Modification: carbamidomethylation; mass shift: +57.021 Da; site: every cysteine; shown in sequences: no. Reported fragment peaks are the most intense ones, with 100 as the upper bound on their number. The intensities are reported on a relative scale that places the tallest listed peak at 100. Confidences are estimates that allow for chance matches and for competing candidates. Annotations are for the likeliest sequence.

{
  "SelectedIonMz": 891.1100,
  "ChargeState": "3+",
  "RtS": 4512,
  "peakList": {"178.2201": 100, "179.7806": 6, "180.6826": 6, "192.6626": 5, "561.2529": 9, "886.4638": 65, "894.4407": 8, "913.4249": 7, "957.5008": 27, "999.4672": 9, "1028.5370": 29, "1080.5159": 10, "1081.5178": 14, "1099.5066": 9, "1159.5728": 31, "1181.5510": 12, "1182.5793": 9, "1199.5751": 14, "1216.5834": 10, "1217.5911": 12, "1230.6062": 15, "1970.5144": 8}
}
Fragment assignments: y8 = 886.4638, y9 = 957.5008, y10 = 1028.5370, b11-H2O = 1080.5159, y11 = 1159.5728, b12 = 1199.5751, y12 = 1230.6062
Possible peptides:
1. GLSVHTDMASVTK[+114.0429]AMAAPESGLEVR (confidence 0.90)
Elemental formula: C111H187N33O39S2
Monoisotopic mass: 2670.3105 Da
Error: -0.9 ppm
Cleavages seen: 6 of 24
Taxon: Homo sapiens
Neutral mass: 2670.308 Da

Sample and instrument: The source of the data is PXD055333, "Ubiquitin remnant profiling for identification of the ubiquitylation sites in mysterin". Taxon: Homo sapiens. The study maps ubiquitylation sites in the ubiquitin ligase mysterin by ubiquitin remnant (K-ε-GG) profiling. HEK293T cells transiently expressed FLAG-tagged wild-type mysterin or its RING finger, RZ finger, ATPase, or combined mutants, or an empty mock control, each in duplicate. Sample details: strain: HEK293T; material: cells; extract: K-ε-GG ubiquitin remnant peptide enrichment. The protein sample was treated with trypsin for digestion. The mass spectrometer used was Orbitrap Fusion Lumos, with HCD as the fragmentation method.